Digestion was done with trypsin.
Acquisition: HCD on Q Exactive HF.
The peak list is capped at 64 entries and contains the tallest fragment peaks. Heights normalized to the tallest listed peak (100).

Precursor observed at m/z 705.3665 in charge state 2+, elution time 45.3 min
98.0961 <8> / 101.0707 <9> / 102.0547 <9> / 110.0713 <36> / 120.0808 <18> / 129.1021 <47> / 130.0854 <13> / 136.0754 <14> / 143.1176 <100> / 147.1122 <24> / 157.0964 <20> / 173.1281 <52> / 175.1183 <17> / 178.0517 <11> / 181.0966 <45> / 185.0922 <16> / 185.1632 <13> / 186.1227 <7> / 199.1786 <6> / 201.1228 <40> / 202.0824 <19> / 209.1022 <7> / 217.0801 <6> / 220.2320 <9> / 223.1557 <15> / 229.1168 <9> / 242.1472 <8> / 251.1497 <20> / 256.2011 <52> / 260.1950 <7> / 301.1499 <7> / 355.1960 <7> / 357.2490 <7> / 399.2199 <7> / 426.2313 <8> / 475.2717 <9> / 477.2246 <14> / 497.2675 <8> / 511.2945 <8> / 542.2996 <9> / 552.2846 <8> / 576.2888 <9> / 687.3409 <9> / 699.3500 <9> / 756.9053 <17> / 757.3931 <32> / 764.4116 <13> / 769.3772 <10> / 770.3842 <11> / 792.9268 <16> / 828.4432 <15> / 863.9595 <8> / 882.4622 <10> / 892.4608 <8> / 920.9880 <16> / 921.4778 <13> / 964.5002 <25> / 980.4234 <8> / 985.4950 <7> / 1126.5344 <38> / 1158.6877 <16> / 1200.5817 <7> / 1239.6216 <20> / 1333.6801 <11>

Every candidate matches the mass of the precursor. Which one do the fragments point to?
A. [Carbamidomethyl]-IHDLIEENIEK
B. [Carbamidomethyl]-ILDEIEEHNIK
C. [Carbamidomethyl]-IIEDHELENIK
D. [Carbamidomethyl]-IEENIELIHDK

B ([Carbamidomethyl]-ILDEIEEHNIK). Matches (b and y ions) = 2 for A, 9 for B, 5 for C and 2 for D.

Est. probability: 85%
Annotated peaks: immonium E at 102.0547; immonium H at 110.0713; y1-18 at 129.1021; y1-17 at 130.0854; a1 at 143.1176; y1 at 147.1122; a2 at 256.2011; y2 at 260.1950; b3 at 399.2199; y4 at 511.2945; y6 at 769.3772; b6 at 770.3842; y7 at 882.4622; y9 at 1126.5344; y10 at 1239.6216